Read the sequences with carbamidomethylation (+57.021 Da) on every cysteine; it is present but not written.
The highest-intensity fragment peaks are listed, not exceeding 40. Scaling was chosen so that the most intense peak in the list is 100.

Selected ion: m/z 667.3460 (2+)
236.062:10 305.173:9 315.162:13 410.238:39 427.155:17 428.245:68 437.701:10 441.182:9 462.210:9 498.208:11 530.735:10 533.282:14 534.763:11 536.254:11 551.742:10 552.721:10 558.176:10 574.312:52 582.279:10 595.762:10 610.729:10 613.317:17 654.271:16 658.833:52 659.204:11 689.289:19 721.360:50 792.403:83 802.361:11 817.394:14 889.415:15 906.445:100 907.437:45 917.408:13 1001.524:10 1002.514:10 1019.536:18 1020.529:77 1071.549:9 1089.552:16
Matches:
  GEKINASTDSLAK	very strong, 99%
Modified residues: none | Chemical formula: C55H96N16O22 | Calculated mass: 1332.6885 Da | Bonds covered: 6 of 12 | Neutral mass: 1332.677 Da
Fragment matches: 315.16 -> b(3); 410.24 -> b(4)-H2O; 428.25 -> b(4); 533.28 -> y(5); 574.31 -> y(11)²⁺; 613.32 -> b(6); 658.83 -> precursor-NH3²⁺; 721.36 -> y(7); 792.40 -> y(8); 889.42 -> y(9)-NH3; 906.45 -> y(9); 1001.52 -> y(10)-H2O; 1002.51 -> y(10)-NH3; 1019.54 -> y(10)

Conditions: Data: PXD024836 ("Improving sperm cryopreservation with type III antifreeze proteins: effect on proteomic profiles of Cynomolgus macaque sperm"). Recorded for this sample: organism: Macaca fascicularis; material: sperm. Enzyme used for proteolysis: trypsin. These spectra were measured on timsTOF Pro.